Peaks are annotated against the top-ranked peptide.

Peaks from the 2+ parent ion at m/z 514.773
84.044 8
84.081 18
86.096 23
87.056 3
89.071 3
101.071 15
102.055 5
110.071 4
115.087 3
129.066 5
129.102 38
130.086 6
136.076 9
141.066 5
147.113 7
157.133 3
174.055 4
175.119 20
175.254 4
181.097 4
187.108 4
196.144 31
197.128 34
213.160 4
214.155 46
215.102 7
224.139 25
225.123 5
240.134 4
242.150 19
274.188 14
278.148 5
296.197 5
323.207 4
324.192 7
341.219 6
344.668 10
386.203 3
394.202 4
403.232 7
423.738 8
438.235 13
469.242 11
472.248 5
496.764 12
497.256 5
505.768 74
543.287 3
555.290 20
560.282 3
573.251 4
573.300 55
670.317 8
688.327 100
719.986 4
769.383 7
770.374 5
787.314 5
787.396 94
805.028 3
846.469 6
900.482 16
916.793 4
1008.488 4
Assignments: none
Ranking: no confident match

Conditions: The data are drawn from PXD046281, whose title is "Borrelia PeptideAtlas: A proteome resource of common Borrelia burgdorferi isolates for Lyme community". Sample species: Borreliella burgdorferi. Recorded for this sample: run type: fraction series; strain: B31-5A4; extract: total proteome, high pH reversed-phase fractionation; fraction: fraction 12.